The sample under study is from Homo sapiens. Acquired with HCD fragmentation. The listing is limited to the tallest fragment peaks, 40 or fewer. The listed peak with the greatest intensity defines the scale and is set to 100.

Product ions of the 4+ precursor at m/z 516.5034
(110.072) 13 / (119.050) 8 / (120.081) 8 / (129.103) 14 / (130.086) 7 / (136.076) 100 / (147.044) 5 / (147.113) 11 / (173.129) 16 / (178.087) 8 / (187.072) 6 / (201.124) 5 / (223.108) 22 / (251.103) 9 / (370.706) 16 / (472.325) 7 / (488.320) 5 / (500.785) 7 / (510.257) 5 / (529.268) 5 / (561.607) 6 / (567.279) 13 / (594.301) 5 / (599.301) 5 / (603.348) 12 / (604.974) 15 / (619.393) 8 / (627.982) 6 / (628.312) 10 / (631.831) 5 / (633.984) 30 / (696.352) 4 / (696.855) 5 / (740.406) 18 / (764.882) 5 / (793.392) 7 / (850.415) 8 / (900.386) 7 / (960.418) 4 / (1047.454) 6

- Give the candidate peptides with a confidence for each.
  YSLNGHEFDFIHDVNKK
Estimated probability: 0.99

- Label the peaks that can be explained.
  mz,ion
110.072,H immonium
120.081,F immonium
129.103,y1-H2O
130.086,y1-NH3
136.076,Y immonium
147.113,y1
173.129,int SL-CO
201.124,int SL
223.108,a2
251.103,b2
370.706,y6 2+
488.320,y4
500.785,y8 2+
510.257,y12 3+
529.268,y13 3+
567.279,y14 3+
603.348,y5
604.974,y15 3+
631.831,y10 2+
633.984,y16 3+
696.352,y11 2+
696.855,y11 2+ iso1
740.406,y6
764.882,y12 2+
793.392,y13 2+
850.415,y14 2+

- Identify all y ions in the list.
  y1, y4, y5, y6, y8, y10, y11, y12, y13, y14, y15 and y16.